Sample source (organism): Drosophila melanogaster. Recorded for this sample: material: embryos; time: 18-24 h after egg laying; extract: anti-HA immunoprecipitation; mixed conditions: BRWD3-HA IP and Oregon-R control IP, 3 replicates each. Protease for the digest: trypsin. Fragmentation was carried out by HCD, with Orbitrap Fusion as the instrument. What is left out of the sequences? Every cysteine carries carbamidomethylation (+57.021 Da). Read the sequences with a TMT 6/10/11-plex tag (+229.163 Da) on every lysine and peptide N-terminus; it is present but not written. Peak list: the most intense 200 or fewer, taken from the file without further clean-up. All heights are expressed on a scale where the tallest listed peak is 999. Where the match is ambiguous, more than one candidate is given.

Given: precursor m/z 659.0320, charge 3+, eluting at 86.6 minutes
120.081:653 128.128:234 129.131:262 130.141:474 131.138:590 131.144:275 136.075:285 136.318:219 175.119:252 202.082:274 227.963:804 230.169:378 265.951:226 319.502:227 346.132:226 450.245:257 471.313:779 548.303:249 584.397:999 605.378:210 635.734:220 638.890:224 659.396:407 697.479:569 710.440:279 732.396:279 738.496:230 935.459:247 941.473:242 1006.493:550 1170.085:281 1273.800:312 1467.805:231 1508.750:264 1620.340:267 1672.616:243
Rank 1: ALGLLSNAADEQLAFGR
Confidence: 0.90
Mods: only the fixed ones | Formula: C84[13C]4H144N23[15N]O27 | Calculated monoisotopic mass: 1974.0737 Da | Mass error: +0.2 ppm | Bonds covered: 7 of 16 | Organism: Drosophila melanogaster | Neutral mass: 1974.074 Da | Residues whose order the peaks leave open: A1-G3, S6-A8, D10-L13, A14-G16
Ions assigned: {"120.081": "imm(F)", "128.128": "reporter ion", "129.131": "reporter ion", "130.141": "reporter ion", "131.138": "reporter ion", "131.144": "reporter ion", "175.119": "y1", "202.082": "SN internal", "230.169": "intact tag", "450.245": "y4", "471.313": "b3", "584.397": "b4", "697.479": "b5", "935.459": "y8", "1006.493": "y9"}